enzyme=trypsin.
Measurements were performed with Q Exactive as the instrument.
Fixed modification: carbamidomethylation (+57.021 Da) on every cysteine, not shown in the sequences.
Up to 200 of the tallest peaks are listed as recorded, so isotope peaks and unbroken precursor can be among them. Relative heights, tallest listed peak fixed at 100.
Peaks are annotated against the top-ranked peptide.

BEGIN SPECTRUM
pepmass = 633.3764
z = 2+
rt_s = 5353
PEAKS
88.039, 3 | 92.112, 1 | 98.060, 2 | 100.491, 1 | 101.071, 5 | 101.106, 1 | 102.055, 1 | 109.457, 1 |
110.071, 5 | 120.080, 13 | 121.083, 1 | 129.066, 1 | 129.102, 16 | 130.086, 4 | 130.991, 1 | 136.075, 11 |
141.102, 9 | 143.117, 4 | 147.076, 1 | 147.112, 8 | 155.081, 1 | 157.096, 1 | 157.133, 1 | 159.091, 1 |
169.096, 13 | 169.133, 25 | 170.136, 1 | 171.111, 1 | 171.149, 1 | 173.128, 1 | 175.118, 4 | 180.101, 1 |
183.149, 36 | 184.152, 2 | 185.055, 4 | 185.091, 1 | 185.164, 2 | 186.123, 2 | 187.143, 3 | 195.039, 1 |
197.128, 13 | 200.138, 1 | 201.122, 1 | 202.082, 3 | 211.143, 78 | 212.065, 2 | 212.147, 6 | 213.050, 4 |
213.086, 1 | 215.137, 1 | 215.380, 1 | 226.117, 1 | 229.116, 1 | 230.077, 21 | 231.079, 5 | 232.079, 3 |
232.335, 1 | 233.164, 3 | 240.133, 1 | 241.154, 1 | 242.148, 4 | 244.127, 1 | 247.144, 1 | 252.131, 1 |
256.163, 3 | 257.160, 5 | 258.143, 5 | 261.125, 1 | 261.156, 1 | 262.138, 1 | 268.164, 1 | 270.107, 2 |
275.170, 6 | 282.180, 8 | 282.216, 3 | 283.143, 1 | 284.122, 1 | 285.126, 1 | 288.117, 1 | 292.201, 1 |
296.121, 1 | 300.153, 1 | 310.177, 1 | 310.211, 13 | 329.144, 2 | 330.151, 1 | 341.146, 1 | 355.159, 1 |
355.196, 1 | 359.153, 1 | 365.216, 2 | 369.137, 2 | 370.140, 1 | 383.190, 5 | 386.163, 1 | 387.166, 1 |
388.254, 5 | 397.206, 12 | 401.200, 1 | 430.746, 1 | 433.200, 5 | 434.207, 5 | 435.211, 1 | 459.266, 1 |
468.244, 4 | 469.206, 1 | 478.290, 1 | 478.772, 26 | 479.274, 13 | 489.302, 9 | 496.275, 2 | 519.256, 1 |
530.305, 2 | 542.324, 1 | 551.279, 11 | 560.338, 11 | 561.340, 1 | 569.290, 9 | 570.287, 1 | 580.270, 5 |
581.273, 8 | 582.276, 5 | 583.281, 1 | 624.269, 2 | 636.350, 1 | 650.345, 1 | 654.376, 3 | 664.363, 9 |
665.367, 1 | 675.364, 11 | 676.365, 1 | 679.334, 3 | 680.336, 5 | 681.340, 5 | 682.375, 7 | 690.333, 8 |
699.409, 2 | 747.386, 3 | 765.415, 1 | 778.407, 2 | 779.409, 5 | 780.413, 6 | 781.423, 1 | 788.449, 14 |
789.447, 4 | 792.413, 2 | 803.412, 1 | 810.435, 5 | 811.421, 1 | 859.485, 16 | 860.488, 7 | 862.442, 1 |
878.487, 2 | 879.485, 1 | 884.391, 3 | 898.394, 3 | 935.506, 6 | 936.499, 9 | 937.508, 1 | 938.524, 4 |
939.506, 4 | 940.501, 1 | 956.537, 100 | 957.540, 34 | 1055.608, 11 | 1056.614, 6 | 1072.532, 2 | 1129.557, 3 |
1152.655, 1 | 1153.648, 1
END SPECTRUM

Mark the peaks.
immonium D (88.04); immonium Q (101.07); immonium K (101.11); y1-H2O (129.10); y1-NH3 (130.09); internal PA-CO (141.10); y1 (147.11); internal PA (169.10); internal PV-CO (169.13); internal PV-CO isotope (170.14); a2 (183.15); a2 isotope (184.15); internal TL-CO (187.14); internal PV (197.13); internal LD-CO (201.12); b2 (211.14); b2 isotope (212.15); internal TL (215.14); internal LD (229.12); internal LQ (242.15); y2-H2O (257.16); y2-NH3 (258.14); internal VPA (268.16); internal DAT-H2O (270.11); y2 (275.17); internal PAL (282.18); a3 (282.22); internal DAT (288.12); b3-H2O (292.20); internal ALD (300.15); b3 (310.21); internal PVPA (365.22); y3 (388.25); internal PALD (397.21); internal LDAT (401.20); internal PALDA (468.24); y9++ (478.77); y9++ isotope (479.27); y4 (489.30); y5-H2O (542.32); y5 (560.34); y5 isotope (561.34); internal PALDAT (569.29); y6 (675.36); y6 isotope (676.37); y7 (788.45); y7 isotope (789.45); y8 (859.49); y8 isotope (860.49); b9 (878.49); b9 isotope (879.49); y9-H2O (938.52); y9-NH3 (939.51); y9 (956.54); y9 isotope (957.54); y10 (1055.61); y10 isotope (1056.61); y11 (1152.66)

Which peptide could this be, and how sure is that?
LPVPALDATLQK (99%)
Further peaks fit a co-eluting peptide: DNVGVVVFGNDK (2+), giving b2 (230.08); y2 (262.14); b3 (329.14); b4 (386.16); y4 (433.20); y5 (580.27); y6 (679.33); y7 (778.41)